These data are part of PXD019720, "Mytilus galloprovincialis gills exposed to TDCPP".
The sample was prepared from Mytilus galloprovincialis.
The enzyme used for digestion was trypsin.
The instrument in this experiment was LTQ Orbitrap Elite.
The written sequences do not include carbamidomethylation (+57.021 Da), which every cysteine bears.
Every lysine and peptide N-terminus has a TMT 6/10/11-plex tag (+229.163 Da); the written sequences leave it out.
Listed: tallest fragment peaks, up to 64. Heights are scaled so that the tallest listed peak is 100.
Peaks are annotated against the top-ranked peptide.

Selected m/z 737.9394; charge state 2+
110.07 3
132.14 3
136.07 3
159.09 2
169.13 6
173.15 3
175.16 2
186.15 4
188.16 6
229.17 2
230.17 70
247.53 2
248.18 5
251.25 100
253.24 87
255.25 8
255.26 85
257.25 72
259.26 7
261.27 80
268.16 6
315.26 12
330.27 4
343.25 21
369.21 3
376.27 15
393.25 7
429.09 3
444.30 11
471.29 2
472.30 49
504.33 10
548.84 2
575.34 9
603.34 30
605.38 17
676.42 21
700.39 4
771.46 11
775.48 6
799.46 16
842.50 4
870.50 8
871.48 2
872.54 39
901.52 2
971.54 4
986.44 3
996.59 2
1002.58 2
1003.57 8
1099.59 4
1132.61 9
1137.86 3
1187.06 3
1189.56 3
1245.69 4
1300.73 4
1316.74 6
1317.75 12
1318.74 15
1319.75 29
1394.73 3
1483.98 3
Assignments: 376.27 = y1 +K, 504.33 = y2 +Q, 605.38 = y3 +T, 676.42 = y4 +A, 775.48 = y5 +V, 872.54 = y6 +P, 1132.61 = y8 +EM, 343.25 = b1 +L, 472.30 = b2 +E, 603.34 = b3 +M, 700.39 = b4 +P, 799.46 = b5 +V, 870.50 = b6 +A, 971.54 = b7 +T, 1099.59 = b8 +Q, 315.26 = a1, 444.30 = a2, 575.34 = a3, 771.46 = a5, 842.50 = a6, 268.16 = int. PVA, 369.21 = int. PVAT, 230.17 = cleaved tag
Match: LEMPVATQK
Probability: 0.99
Formula: C60[13C]8H117N13[15N]2O18S
Calculated mass: 1473.8631 Da
Precursor mass error: +0.8 ppm
Matched intensity: 38%
Bond coverage: 8 of 8
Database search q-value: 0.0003
Source protein: Ropporin-1-like protein (MGAL_10B036629, A0A8B6FG53)